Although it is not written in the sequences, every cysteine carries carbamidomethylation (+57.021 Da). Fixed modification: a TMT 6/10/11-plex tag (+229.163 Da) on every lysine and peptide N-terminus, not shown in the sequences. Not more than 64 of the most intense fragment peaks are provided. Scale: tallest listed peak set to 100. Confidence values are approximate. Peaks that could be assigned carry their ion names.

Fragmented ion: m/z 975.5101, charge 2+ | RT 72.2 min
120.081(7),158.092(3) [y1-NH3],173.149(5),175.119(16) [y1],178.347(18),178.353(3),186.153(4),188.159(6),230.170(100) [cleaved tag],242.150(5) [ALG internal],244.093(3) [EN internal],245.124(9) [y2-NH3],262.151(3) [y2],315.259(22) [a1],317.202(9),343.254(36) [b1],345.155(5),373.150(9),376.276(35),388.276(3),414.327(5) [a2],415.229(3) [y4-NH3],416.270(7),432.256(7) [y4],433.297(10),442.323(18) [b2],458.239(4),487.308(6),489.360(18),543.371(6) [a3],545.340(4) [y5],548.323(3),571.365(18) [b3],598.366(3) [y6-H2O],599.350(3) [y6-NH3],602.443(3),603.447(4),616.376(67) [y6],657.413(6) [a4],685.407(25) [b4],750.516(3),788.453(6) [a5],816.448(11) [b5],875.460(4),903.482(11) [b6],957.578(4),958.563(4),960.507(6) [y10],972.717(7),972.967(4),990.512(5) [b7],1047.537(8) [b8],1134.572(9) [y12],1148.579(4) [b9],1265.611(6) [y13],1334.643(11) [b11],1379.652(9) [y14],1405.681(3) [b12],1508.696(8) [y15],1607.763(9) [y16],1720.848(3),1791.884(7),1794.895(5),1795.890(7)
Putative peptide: LVENMSSGTADALGLSR, 99%
Formula: C78[13C]4H141N22[15N]O29S
Calculated mass: 1949.0091 Da
Intensity explained: 69%
Bonds covered: 14 of 16
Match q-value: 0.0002
Measured neutral mass: 1949.006 Da
Order not shown by the fragments: A10-D11, G14-L15

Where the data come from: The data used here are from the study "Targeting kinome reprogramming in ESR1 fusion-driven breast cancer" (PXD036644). Organisms in this study: Homo sapiens and Mus musculus. Sample conditions: material: patient-derived xenograft tumor; clinical group: ER-positive breast cancer; fraction: 04. Proteolysis: trypsin. Peptides were fragmented with HCD and the spectra were recorded on LTQ Orbitrap.